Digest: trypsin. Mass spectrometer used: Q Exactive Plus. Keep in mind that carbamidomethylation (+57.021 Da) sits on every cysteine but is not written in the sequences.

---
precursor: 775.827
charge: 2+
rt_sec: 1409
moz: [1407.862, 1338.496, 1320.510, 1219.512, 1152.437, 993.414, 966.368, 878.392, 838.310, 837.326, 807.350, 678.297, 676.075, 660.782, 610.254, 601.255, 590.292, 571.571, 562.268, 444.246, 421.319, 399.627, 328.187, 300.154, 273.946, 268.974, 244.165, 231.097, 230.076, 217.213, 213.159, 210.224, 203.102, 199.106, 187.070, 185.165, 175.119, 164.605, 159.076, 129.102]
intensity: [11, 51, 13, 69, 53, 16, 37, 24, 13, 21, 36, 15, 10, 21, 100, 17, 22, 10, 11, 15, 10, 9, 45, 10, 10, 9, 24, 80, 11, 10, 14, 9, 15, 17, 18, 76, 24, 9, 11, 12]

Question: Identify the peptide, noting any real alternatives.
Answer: {"TETPEDAEEAESSR": "99%"}

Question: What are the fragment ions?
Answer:
m/z 159.076: internal-DA-CO
m/z 175.119: y1
m/z 187.070: internal-DA
m/z 199.106: internal-TP
m/z 203.102: a2
m/z 231.097: b2
m/z 601.255: y11-H2O²⁺
m/z 610.254: y11²⁺
m/z 660.782: y12²⁺
m/z 678.297: y6
m/z 807.350: y7
m/z 878.392: y8
m/z 993.414: y9
m/z 1219.512: y11

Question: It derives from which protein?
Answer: Eukaryotic translation initiation factor 5B (TGGT1_214270, S7UR99), residues 441 to 454.

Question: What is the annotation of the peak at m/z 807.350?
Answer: m/z 807.350 is labelled y7, which refers to the last 7 residues (EEAESSR), charge 1+.